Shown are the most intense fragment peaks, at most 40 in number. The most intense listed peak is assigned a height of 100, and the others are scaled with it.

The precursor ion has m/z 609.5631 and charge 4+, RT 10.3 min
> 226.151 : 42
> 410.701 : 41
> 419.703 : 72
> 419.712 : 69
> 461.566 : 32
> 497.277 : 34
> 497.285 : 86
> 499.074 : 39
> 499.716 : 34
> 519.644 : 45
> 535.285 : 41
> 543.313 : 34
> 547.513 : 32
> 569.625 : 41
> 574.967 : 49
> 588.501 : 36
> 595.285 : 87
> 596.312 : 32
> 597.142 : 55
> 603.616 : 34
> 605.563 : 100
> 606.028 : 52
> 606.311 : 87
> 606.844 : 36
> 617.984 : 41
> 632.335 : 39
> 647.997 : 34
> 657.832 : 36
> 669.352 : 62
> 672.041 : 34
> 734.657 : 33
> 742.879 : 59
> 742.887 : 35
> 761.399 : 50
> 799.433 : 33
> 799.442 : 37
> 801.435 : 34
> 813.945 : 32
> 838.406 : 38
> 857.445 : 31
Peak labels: 410.701 = b7-H2O 2+, 419.703 = b7 2+, 497.285 = y4, 574.967 = b14 3+, 595.285 = b5, 596.312 = y10-NH3 2+, 669.352 = y11 2+, 742.887 = y12 2+, 799.433 = y13 2+, 838.406 = b7
Interpretation: SRTYSKDLFERKPNSEPQPR
Confidence: strong
Modified residues: none
Elemental formula: C105H167N33O34
Precursor error: -4.9 ppm
Bonds covered: 6 of 19
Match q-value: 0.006
Protein match: Receptor-type tyrosine-protein phosphatase N2 (Ptprn2, P80560)
Observed mass: 2434.223 Da

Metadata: The analysed material came from Mus musculus. Sample details: material: hippocampus; extract: endogenous peptide extract. The experiment did not involve protease digestion of the sample. Data were collected on timsTOF HT.